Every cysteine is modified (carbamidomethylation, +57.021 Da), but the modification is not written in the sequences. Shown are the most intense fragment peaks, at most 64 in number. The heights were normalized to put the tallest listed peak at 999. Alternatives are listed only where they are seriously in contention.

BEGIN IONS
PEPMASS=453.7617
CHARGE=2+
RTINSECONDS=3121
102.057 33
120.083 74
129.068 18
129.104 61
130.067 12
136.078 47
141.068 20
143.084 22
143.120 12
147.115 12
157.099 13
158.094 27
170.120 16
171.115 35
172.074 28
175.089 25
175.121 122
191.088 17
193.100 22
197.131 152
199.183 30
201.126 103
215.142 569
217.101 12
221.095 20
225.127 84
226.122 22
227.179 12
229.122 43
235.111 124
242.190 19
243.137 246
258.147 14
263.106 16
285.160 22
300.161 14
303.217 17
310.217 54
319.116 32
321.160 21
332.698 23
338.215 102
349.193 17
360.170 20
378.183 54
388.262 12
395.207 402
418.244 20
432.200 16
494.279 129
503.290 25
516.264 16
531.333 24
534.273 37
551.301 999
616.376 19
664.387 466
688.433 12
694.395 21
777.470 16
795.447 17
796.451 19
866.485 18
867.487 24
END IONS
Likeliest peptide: ELIGVGYR
Assignment confidence: confident, 99%
Peptide ends: one end was not made by the enzyme
Peak labels: 102.06 a1 | 129.10 internal GV-CO | 136.08 imm Y | 143.12 internal IG-CO | 157.10 internal GV | 158.09 y1-NH3 | 171.12 internal IG | 175.12 y1 | 193.10 internal GY-CO | 199.18 internal LI-CO | 215.14 a2 | 221.10 internal GY | 225.13 b2-H2O | 227.18 internal LI | 243.14 b2 | 321.16 y2-NH3 | 332.70 y6 2+ | 338.22 b3-H2O | 378.18 y3-NH3 | 395.21 y3 | 494.28 y4 | 534.27 y5-NH3 | 551.30 y5 | 664.39 y6 | 777.47 y7

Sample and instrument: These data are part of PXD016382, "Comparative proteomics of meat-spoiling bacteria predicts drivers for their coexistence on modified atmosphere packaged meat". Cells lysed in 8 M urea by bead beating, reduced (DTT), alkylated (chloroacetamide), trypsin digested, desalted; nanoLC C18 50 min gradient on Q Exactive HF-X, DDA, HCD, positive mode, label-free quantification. Sample details: material: bacterial cells; medium: meat simulation medium; time: exponential growth phase. The digest was prepared with trypsin. Note that the data were acquired on Q Exactive HF-X with HCD fragmentation.